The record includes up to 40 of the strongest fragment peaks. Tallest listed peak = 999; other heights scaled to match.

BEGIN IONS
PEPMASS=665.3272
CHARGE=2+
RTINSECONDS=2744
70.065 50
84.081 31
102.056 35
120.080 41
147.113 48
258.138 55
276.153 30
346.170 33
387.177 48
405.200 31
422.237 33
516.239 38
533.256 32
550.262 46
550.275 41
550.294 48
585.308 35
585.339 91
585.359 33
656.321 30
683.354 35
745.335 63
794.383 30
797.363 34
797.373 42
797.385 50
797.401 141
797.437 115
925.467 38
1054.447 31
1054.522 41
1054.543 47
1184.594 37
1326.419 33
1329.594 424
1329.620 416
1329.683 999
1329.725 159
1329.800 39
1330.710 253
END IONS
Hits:
#1 VRDLTPDQEEK	0.99
PTMs: none; Monoisotopic mass: 1328.6572 Da; Precursor error: -13.0 ppm; Matched intensity: 21%; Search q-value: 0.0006; From protein: Small ribosomal subunit protein uS13 (rpsM, A5VLI1); Protein positions: 45-55; Taxon: Limosilactobacillus reuteri; Observed mass: 1328.640 Da
Peak labels: 797.401 [b7+] | 585.339 [b5+] | 745.335 [y6+] | 258.138 [y2-H2O+] | 70.065 [Imm-P] | 147.113 [y1+] | 387.177 [y3-H2O+] | 1054.522 [b9+] | 516.239 [y4-NH3+] | 925.467 [b8+] | 102.056 [Imm-E] | 533.256 [y4+] | 84.081 [Imm-K-NH3] | 405.200 [y3+] | 656.321 [precursor-H2O++] | 276.153 [y2+]

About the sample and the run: Cleaved with trypsin. Data acquired on TripleTOF 5600.